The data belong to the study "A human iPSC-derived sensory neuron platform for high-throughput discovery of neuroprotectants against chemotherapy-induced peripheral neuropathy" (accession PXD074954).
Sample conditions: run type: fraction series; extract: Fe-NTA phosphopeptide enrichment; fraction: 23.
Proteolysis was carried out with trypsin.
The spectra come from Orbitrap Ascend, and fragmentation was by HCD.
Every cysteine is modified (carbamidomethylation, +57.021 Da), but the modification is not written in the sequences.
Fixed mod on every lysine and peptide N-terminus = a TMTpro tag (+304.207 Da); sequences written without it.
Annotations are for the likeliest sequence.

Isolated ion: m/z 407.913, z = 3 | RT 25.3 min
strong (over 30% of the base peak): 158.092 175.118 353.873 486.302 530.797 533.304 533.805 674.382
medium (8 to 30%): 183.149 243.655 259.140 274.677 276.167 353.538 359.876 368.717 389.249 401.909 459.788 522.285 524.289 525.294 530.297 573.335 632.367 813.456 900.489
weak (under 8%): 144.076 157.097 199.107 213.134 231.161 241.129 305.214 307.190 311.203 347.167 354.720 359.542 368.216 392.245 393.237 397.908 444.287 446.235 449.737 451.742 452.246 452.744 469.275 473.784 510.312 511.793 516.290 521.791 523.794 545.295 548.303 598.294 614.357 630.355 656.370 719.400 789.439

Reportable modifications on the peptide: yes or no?
No.

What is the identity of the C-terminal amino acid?
R, arginine.

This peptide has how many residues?
Number of residues: 8.

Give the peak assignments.
175.118 [y1], 276.167 [y2], 389.249 [y3], 486.302 [y4], 243.655 [y4(2+)], 573.335 [y5], 674.382 [y6], 392.245 [b1], 274.677 [b2(2+)], 368.717 [b4(2+)], 473.784 [b6(2+)], 158.092 [y1-17], 259.140 [y2-17], 469.275 [y4-17], 656.370 [y6-18], 813.456 [y7-17], 632.367 [b3-17], 719.400 [b4-17], 401.909 [precursor-18(3+)], 305.214 [whole tag]

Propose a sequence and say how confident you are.
1. SRTSPITR: almost certain, 99%

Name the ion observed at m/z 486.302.
m/z 486.302 corresponds to y4, i.e. the last 4 residues (PITR), charge 1+.

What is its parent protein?
Serine/arginine repetitive matrix protein 2 (SRRM2, Q9UQ35), residues 1972 to 1979.

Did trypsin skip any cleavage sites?
1, C-terminal to R2.